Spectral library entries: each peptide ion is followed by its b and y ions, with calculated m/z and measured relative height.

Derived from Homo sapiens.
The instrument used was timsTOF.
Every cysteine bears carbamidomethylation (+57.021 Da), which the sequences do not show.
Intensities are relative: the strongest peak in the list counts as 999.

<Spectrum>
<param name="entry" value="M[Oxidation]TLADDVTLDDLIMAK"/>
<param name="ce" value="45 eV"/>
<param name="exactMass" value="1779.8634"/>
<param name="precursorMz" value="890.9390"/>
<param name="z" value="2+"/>
<mz_array>249.090 349.190 362.174 433.212 462.274 548.238 575.359 663.265 690.385 762.334 805.412 918.496 1019.544 1118.613 1319.604 1348.667 1419.704</mz_array>
<intensity_array>387 999 701 533 123 270 427 281 258 337 415 337 292 550 270 213 62</intensity_array>
<assignment>"b2" "y3" "b3" "b4" "y4" "b5" "y5" "b6" "y6" "b7" "y7" "y8" "y9" "y10" "b12" "y12" "y13"</assignment>
</Spectrum>

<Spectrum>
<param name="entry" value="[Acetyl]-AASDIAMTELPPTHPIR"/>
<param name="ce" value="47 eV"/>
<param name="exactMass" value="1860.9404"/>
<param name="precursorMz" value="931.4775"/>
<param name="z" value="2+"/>
<mz_array>385.256 702.313 720.415 803.360 817.468 930.552 932.403 1160.642</mz_array>
<intensity_array>536 999 752 803 700 598 113 598</intensity_array>
<assignment>"y3" "b7" "y6" "b8" "y7" "y8" "b9" "y10"</assignment>
</Spectrum>

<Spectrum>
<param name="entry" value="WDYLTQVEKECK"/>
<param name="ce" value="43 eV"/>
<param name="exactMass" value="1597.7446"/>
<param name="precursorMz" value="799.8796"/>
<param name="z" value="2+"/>
<mz_array>302.114 307.143 436.186 465.177 564.281 578.261 679.309 693.324 792.392 807.367 906.436 920.451 1021.498 1035.478 1134.582 1292.616 1297.646 1412.673</mz_array>
<intensity_array>999 185 69 679 185 128 128 276 96 165 101 404 495 62 69 81 76 69</intensity_array>
<assignment>"b2" "y2" "y3" "b3" "y4" "b4" "b5" "y5" "y6" "b6" "b7" "y7" "y8" "b8" "y9" "b10" "y10" "y11"</assignment>
</Spectrum>

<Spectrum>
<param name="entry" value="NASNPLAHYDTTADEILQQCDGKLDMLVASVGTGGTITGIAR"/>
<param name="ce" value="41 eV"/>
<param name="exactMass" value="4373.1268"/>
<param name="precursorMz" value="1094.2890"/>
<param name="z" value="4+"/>
<mz_array>387.162 416.262 517.309 630.393 668.336 731.441 788.462 800.847 845.484 946.532 977.961 1003.553 1041.990 1102.621 1122.005 1189.654 1210.617</mz_array>
<intensity_array>533 355 999 155 222 472 305 583 278 200 239 333 394 266 616 239 466</intensity_array>
<assignment>"b4" "y4" "y5" "y6" "b7" "y7" "y8" "b15^2" "y9" "y10" "b18^2" "y11" "b19^2" "y12" "b20^2" "y13" "y24^2"</assignment>
</Spectrum>

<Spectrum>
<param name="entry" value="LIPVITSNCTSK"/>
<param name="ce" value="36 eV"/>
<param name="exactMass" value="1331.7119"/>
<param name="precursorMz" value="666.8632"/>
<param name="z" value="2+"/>
<mz_array>609.266 696.298 797.346 910.430 1009.498 1106.551</mz_array>
<intensity_array>307 615 826 999 557 749</intensity_array>
<assignment>"y5" "y6" "y7" "y8" "y9" "y10"</assignment>
</Spectrum>

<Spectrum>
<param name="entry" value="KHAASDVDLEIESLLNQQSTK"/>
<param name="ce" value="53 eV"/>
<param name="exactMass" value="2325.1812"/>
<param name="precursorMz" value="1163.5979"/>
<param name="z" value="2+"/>
<mz_array>335.193 709.363 818.437 824.390 931.521 1179.600</mz_array>
<intensity_array>999 421 411 372 529 715</intensity_array>
<assignment>"y3" "b7" "y7" "b8" "y8" "b11"</assignment>
</Spectrum>

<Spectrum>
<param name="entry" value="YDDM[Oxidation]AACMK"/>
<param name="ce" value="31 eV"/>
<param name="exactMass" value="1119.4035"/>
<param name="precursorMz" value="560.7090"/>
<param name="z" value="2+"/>
<mz_array>279.098 394.124 438.184 509.221 541.160 580.258 612.197 683.234 727.294 842.320 957.347</mz_array>
<intensity_array>999 441 676 705 578 764 637 401 558 431 656</intensity_array>
<assignment>"b2" "b3" "y3" "y4" "b4" "y5" "b5" "b6" "y6" "y7" "y8"</assignment>
</Spectrum>

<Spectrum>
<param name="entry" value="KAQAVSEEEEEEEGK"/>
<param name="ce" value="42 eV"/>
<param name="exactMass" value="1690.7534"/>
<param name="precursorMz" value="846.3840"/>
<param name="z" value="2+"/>
<mz_array>328.198 333.177 399.235 498.303 585.336 591.262 714.378 720.305 843.421 849.347 978.390 1107.432 1194.464 1230.548 1359.591 1364.570 1488.634</mz_array>
<intensity_array>302 858 952 235 288 355 188 999 241 396 215 288 416 67 141 161 322</intensity_array>
<assignment>"b3" "y3" "b4" "b5" "b6" "y5" "b7" "y6" "b8" "y7" "y8" "y9" "y10" "b11" "b12" "y12" "b13"</assignment>
</Spectrum>

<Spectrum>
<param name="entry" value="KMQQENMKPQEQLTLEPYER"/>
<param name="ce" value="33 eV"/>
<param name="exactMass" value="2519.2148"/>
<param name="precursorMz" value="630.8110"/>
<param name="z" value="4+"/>
<mz_array>282.642 304.162 323.155 388.201 467.225 516.260 564.278 622.300 686.821 693.320 750.850 759.345 806.404 807.392 857.916 890.386 907.452 938.467 1018.481 1020.536 1027.506</mz_array>
<intensity_array>549 368 311 125 368 182 999 329 298 545 428 320 588 528 238 329 225 558 186 108 402</intensity_array>
<assignment>"y4^2" "y2" "b5^2" "b3" "y3" "b4" "y4" "b10^2" "b11^2" "y5" "b12^2" "b6" "y6" "b13^2" "b14^2" "b7" "y7" "y15^2" "b8" "y8" "b17^2"</assignment>
</Spectrum>

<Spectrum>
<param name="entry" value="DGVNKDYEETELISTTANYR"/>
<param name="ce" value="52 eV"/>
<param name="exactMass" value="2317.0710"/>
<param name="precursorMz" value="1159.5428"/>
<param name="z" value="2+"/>
<mz_array>624.310 792.352 812.390 921.395 925.474 1050.438 1397.691 1506.696 1526.733</mz_array>
<intensity_array>579 913 444 518 999 111 654 654 370</intensity_array>
<assignment>"y5" "b7" "y7" "b8" "y8" "b9" "y12" "b13" "y13"</assignment>
</Spectrum>

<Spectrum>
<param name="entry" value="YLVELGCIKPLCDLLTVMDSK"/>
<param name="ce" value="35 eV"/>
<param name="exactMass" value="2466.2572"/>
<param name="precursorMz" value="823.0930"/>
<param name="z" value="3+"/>
<mz_array>277.155 376.223 505.266 579.281 618.350 675.371 680.328 760.397 793.412 894.475 896.954 925.465 948.486 982.007 1046.528 1076.581 1096.062 1152.604 1181.554</mz_array>
<intensity_array>525 312 999 421 62 338 198 343 354 385 297 281 270 307 291 354 338 338 208</intensity_array>
<assignment>"b2" "b3" "b4" "y5" "b5" "b6" "y6" "y13^2" "y7" "b15^2" "y15^2" "y16^2" "b8" "y17^2" "y18^2" "b9" "y19^2" "y20^2" "y10"</assignment>
</Spectrum>

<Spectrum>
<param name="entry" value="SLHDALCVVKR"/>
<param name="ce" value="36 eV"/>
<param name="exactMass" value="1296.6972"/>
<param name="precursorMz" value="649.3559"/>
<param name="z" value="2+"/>
<mz_array>338.182 402.282 453.209 501.351 524.246 637.330 661.381 774.465 845.503 960.530 1097.588</mz_array>
<intensity_array>295 999 390 485 514 599 961 390 466 466 533</intensity_array>
<assignment>"b3" "y3" "b4" "y4" "b5" "b6" "y5" "y6" "y7" "y8" "y9"</assignment>
</Spectrum>

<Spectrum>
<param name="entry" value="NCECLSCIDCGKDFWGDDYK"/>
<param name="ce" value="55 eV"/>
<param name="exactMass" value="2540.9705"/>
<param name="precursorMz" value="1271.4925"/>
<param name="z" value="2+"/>
<mz_array>310.176 425.203 564.154 597.251 1045.426 1312.443</mz_array>
<intensity_array>999 946 531 755 574 542</intensity_array>
<assignment>"y2" "y3" "b4" "y5" "y8" "b10"</assignment>
</Spectrum>

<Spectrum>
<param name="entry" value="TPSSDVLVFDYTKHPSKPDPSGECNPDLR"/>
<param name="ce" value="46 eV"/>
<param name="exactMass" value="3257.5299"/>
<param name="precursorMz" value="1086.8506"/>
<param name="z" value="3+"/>
<mz_array>286.140 288.203 488.199 700.351 742.844 799.420 834.886 1058.023 1099.518 1106.550 1157.032 1230.566 1280.100 1336.642 1356.585 1487.206</mz_array>
<intensity_array>438 607 555 555 999 411 542 561 353 137 359 346 614 300 353 542</intensity_array>
<assignment>"b3" "y2" "b5" "b7" "y13^2" "b8" "y15^2" "b19^2" "y19^2" "b20^2" "y20^2" "y21^2" "y22^2" "y23^2" "y12" "y26^2"</assignment>
</Spectrum>